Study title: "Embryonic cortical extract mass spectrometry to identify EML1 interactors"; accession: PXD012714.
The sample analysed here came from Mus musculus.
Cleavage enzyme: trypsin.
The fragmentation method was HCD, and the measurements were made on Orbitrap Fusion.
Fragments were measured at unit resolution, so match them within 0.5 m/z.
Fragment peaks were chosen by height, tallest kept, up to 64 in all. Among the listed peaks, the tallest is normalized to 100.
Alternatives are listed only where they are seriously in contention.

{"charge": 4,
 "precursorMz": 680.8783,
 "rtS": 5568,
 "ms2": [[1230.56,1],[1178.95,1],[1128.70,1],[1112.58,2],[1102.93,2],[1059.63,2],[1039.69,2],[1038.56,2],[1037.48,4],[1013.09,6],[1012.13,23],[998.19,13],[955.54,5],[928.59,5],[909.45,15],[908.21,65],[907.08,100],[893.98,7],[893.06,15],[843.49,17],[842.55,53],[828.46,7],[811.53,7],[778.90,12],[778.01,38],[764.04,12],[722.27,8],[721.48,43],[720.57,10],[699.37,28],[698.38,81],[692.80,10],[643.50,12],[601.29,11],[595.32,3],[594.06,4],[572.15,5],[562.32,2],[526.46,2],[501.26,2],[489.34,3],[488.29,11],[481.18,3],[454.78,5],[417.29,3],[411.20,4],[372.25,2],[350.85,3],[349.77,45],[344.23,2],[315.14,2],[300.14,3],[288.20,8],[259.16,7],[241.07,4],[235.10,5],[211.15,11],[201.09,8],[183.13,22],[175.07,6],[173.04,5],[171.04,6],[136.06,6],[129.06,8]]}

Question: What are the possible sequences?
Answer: NRWDRPLFTVVGLEEPLPLAEIR [99%]

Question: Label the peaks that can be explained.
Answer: b2²⁺ (136.06) | y1 (175.07) | y2 (288.20) | y6²⁺ (349.77) | y3 (417.29) | y8²⁺ (454.78) | y4 (488.29) | y4 iso1 (489.34) | b4 (572.15) | y5 (601.29) | b10²⁺ (643.50) | b11²⁺ (692.80) | y6 (698.38) | y6 iso1 (699.37) | b12²⁺ (721.48) | b13²⁺ (778.01) | y7 (811.53) | b14²⁺ (842.55) | b15²⁺ (907.08) | b16²⁺ (955.54) | b17²⁺ (1012.13) | y9 (1037.48) | y9 iso1 (1038.56)

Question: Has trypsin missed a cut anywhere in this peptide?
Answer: 1, on the C-terminal side of R2.

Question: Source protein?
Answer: Protein KTI12 homolog (Kti12, Q9D1R2), residues 220 to 242.

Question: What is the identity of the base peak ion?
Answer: The peak at m/z 907.08 is the ion b15²⁺, which here means the first 15 residues (NRWDRPLFTVVGLEE), charge 2+.

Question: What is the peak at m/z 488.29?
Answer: m/z 488.29 = y4; the last 4 residues (AEIR), charge 1+.